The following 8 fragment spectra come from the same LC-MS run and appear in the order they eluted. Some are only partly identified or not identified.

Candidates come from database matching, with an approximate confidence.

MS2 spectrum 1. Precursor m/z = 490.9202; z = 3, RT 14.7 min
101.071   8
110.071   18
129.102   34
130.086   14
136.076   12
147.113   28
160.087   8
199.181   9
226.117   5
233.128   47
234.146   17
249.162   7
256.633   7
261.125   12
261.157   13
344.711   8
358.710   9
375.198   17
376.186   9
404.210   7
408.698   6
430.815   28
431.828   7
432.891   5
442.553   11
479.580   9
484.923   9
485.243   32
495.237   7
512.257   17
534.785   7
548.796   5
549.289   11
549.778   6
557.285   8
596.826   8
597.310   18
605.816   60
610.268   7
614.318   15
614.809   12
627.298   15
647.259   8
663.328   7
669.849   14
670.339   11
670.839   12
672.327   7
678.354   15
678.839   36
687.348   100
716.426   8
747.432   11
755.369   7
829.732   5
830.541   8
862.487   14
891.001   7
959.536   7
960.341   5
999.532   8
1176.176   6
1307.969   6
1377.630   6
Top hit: PYLRSVQN(deam)HNNK
Posterior probability: 80%
Lower-ranked matches: PYLRSVQ(deam)NHNNK (confidence 15%)
The peaks do not settle the modification site.
Peak identities (first sequence): 101.07 (imm. Q), 110.07 (imm. H), 129.10 (y1-H2O), 130.09 (y1-NH3), 136.08 (imm. Y), 147.11 (y1), 233.13 (a2), 256.63 (y4++), 261.13 (b2), 261.16 (y2), 358.71 (b6++), 375.20 (y3), 484.92 (parent-H2O+++), 485.24 (parent-NH3+++), 495.24 (y4-NH3), 512.26 (y4), 597.31 (y10-NH3++), 605.82 (y10++), 678.35 (y11-H2O++), 678.84 (y11-NH3++), 687.35 (y11++)

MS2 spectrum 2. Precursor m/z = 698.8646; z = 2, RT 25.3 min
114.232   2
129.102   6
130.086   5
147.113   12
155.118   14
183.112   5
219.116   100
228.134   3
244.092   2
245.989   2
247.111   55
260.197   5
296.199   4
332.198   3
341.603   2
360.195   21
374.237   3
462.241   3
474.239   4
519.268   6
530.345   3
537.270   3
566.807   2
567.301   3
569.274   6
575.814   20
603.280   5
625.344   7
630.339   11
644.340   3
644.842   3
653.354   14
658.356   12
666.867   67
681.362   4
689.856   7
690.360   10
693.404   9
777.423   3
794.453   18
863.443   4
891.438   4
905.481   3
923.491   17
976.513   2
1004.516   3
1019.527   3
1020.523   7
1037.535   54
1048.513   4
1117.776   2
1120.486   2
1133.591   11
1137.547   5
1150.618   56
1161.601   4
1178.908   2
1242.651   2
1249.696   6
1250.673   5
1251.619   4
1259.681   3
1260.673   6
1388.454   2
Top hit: M(ox)VLNETYRNIK
Posterior probability: 99%
Lower-ranked matches: none close
Error: -2.4 ppm
Peak identities: 129.10 (y1-H2O), 130.09 (y1-NH3), 147.11 (y1), 183.11 (b2-CH4SO), 219.12 (a2), 228.13 (internal-LN), 244.09 (internal-NE), 247.11 (b2), 260.20 (y2), 296.20 (b3-CH4SO), 332.20 (a3), 360.20 (b3), 374.24 (y3), 474.24 (b4), 519.27 (y8++), 530.35 (y4), 566.81 (y9-H2O++), 567.30 (y9-NH3++), 569.27 (b9++), 575.81 (y9++), 603.28 (b5), 625.34 (y10++), 666.87 (parent-CH4SO++), 689.86 (parent-H2O++), 690.36 (parent-NH3++), 693.40 (y5), 777.42 (y6-NH3), 794.45 (y6), 905.48 (y7-H2O), 923.49 (y7), 1019.53 (y8-H2O), 1020.52 (y8-NH3), 1037.54 (y8), 1133.59 (y9-NH3), 1137.55 (b9), 1150.62 (y9), 1249.70 (y10)

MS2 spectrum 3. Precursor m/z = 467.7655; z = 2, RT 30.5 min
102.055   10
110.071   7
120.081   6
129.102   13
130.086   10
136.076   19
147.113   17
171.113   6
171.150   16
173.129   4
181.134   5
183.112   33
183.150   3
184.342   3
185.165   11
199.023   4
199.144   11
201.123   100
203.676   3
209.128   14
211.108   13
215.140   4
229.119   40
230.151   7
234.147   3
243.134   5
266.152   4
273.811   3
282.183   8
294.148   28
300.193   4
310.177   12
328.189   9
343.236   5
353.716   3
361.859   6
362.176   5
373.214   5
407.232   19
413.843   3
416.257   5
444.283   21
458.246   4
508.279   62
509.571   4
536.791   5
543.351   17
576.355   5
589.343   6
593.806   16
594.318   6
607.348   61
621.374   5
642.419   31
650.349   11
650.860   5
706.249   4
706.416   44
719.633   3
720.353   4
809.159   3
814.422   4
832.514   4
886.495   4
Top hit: EVVVTLM(ox)K
Posterior probability: 99%
Lower-ranked matches: none close
Error: -4.3 ppm
Peak identities: 102.06 (a1), 129.10 (y1-H2O), 130.09 (y1-NH3), 147.11 (y1), 171.15 (internal-VV-CO), 199.14 (internal-VV), 201.12 (a2), 211.11 (b2-H2O), 215.14 (internal-TL), 229.12 (b2), 230.15 (y2-CH4SO), 294.15 (y2), 300.19 (a3), 310.18 (b3-H2O), 328.19 (b3), 343.24 (y3-CH4SO), 362.18 (internal-TLM(ox)), 407.23 (y3), 444.28 (y4-CH4SO), 508.28 (y4), 543.35 (y5-CH4SO), 589.34 (y5-H2O), 607.35 (y5), 642.42 (y6-CH4SO), 706.42 (y6)

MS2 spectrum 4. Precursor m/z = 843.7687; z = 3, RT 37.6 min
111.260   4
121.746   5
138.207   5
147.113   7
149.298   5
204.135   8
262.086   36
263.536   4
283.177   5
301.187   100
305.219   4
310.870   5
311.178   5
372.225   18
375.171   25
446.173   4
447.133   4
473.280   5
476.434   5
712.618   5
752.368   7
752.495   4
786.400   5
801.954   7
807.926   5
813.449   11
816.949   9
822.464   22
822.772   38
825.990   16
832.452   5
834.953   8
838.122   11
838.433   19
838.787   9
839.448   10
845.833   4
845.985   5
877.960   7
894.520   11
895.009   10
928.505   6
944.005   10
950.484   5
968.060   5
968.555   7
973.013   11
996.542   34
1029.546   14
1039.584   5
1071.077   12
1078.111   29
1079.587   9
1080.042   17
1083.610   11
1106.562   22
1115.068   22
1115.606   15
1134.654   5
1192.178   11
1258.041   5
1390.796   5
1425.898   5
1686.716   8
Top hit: M(ox)NLYGFHGGQRVGPVSAVGLTAPGK
Posterior probability: 90%
Lower-ranked matches: none close
Error: -4.6 ppm
Peak identities: 147.11 (y1), 204.14 (y2), 262.09 (b2), 283.18 (y3-H2O), 301.19 (y3), 372.23 (y4), 375.17 (b3), 996.54 (y21++), 1106.56 (b22-NH3++), 1115.07 (b22++)

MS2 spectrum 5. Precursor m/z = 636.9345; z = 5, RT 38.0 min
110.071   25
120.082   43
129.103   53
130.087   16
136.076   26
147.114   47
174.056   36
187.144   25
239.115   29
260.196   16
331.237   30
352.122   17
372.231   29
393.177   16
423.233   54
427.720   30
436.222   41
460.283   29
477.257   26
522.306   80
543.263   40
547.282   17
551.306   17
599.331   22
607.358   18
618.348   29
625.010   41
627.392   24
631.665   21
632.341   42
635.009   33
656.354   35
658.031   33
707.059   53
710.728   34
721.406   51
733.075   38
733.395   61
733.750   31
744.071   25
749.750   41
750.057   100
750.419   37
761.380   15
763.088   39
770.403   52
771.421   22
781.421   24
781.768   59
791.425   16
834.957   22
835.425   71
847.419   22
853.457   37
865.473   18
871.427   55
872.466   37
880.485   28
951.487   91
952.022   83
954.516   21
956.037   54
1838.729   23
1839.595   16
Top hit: (ac)-SRQELNTIASKPPRDHVFQVNNFEALK
Posterior probability: 60%
Lower-ranked matches: another sequence or form (confidence 40%)
Peak identities: 110.07 (imm. H), 120.08 (imm. F), 129.10 (y1-H2O), 130.09 (y1-NH3), 147.11 (y1), 260.20 (y2), 331.24 (y3), 436.22 (b7++), 460.28 (y4), 543.26 (b4), 607.36 (y5), 658.03 (b17+++), 721.41 (y6), 835.43 (y7), 871.43 (b7)

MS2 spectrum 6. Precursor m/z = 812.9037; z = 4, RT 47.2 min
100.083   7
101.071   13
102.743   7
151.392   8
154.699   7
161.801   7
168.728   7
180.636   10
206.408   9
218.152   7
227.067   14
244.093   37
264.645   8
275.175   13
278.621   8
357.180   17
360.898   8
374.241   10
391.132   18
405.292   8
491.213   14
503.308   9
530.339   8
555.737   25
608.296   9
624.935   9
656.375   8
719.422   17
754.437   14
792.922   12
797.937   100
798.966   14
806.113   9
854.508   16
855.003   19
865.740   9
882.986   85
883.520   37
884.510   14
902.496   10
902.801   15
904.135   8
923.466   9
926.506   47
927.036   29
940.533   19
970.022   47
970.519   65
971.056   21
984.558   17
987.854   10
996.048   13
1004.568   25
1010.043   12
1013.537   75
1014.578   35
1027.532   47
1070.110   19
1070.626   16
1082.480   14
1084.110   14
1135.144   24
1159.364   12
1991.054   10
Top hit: (carb)-QDLTSFNMELSSSGISADLSRGHAVVGAVGAK picked at isotope +1
Posterior probability: 70%
Lower-ranked matches: (carb)-QDLTSFN(deam)MELSSSGISADLSRGHAVVGAVGAK (confidence 10%); (carb)-Q(deam)DLTSFNMELSSSGISADLSRGHAVVGAVGAK (confidence 5%)
Peak identities (first sequence): 101.07 (imm. Q), 218.15 (y2), 275.18 (y3), 374.24 (y4), 754.44 (y9-NH3), 797.94 (y17++), 882.99 (y19++), 926.51 (y20++), 970.02 (y21++), 970.52 (y21++ isotope), 987.85 (y30+++), 1013.54 (y22++)

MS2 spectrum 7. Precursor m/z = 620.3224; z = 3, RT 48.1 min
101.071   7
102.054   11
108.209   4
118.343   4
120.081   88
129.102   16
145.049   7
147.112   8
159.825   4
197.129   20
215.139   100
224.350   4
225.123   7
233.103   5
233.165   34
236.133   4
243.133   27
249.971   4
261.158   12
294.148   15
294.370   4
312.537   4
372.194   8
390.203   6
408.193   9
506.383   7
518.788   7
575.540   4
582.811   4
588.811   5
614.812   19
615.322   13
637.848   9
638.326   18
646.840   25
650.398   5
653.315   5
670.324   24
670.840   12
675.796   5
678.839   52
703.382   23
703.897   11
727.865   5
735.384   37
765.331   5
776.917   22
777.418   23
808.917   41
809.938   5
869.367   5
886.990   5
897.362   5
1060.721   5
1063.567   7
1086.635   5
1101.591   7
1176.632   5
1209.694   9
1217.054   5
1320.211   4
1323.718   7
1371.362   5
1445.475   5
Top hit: ELFIQQERFFLNM(ox)K
Posterior probability: 99%
Lower-ranked matches: none close
Error: +0.3 ppm
Peak identities: 101.07 (imm. Q), 102.05 (a1), 120.08 (imm. F), 129.10 (y1-H2O), 147.11 (y1), 215.14 (a2), 225.12 (b2-H2O), 233.17 (internal-LF-CO), 243.13 (b2), 261.16 (internal-LF), 294.15 (y2), 372.19 (b3-H2O), 390.20 (b3), 408.19 (y3), 582.81 (y9-CH4SO++), 614.81 (y9++), 646.84 (y10-CH4SO++), 670.32 (y10-NH3++), 678.84 (y10++), 703.38 (y11-CH4SO++), 735.38 (y11++), 776.92 (y12-CH4SO++), 777.42 (y12-CH4SO++ isotope), 808.92 (y12++)

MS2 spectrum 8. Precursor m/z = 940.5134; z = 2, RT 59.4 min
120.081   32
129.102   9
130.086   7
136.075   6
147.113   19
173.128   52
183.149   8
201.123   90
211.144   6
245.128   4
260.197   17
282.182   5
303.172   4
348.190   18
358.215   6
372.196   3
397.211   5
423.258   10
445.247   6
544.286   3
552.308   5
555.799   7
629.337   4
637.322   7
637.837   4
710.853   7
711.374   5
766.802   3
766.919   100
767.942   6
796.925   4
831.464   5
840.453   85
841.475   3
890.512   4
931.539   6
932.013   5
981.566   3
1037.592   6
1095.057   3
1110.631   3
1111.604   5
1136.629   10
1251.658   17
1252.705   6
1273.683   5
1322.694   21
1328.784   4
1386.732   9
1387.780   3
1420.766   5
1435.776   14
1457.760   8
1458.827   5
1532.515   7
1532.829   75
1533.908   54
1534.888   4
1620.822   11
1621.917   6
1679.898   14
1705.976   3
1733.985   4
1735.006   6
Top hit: TVFPLADVSRIEEYLK
Posterior probability: 99%
Lower-ranked matches: none close
Error: +1.7 ppm
Peak identities: 120.08 (imm. F), 129.10 (y1-H2O), 130.09 (y1-NH3), 136.08 (imm. Y), 147.11 (y1), 173.13 (a2), 183.15 (internal-PL-CO), 201.12 (b2), 211.14 (internal-PL), 245.13 (internal-FP), 260.20 (y2), 282.18 (internal-PLA), 348.19 (b3), 358.22 (internal-FPL), 397.21 (internal-PLAD), 423.26 (y3), 445.25 (b4), 552.31 (y4), 766.92 (y13++), 840.45 (y14++), 1136.63 (y9), 1251.66 (y10), 1322.69 (y11), 1435.78 (y12), 1457.76 (b13), 1532.83 (y13), 1620.82 (b14), 1679.90 (y14)

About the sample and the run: The biological material was derived from Homo sapiens. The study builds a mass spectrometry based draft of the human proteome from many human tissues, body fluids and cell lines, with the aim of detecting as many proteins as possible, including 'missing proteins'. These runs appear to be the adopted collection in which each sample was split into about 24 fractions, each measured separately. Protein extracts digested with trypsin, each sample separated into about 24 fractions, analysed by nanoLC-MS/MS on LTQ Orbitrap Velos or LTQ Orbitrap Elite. Digestion: trypsin. Peptides were fragmented with HCD.